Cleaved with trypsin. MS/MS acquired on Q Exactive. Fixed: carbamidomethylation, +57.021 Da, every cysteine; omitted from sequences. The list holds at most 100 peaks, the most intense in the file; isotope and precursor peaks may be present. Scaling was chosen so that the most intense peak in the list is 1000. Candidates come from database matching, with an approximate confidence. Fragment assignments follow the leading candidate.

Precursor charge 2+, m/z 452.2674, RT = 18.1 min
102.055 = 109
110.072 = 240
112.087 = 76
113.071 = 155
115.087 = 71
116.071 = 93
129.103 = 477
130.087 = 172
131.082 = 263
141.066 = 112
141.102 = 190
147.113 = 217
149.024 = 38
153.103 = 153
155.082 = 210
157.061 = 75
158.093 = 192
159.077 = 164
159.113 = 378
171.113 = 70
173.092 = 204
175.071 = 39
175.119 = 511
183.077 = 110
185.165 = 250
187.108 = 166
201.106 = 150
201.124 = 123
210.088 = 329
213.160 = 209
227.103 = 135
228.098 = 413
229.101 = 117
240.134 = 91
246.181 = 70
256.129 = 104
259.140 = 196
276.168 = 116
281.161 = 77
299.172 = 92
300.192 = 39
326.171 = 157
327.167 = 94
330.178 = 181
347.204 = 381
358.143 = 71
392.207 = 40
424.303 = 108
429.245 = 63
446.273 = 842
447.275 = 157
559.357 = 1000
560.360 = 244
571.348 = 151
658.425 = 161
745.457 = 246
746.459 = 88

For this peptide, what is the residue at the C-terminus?
Arginine, i.e. R.

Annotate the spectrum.
175.119 = y1 | 276.168 = y2 | 347.204 = y3 | 446.273 = y4 | 559.357 = y5 | 658.425 = y6 | 745.457 = y7 | 159.077 = b2 | 158.093 = y1-NH3 | 259.140 = y2-NH3 | 330.178 = y3-NH3 | 429.245 = y4-NH3 | 141.066 = b2-H2O | 228.098 = b3-H2O | 327.167 = b4-H2O | 131.082 = a2 | 155.082 = internal-AT-H2O | 157.061 = internal-SS-H2O | 159.113 = internal-SV-CO | 171.113 = internal-VA | 173.092 = internal-AT | 175.071 = internal-SS | 185.165 = internal-VI-CO | 187.108 = internal-SV | 213.160 = internal-VI | 300.192 = internal-SVI | 112.087 = immonium R-NH3 | 229.101 = b3-H2O M+1 | 447.275 = y4 M+1 | 560.360 = y5 M+1 | 746.459 = y7 M+1

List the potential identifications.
{"ASSVIVATR": "very high"}

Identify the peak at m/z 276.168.
m/z 276.168, ion y2, the last 2 residues (TR), charge 1+.

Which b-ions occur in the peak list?
b2.

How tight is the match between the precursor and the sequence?
Error in ppm: +1.9 (calculated m/z 452.2665).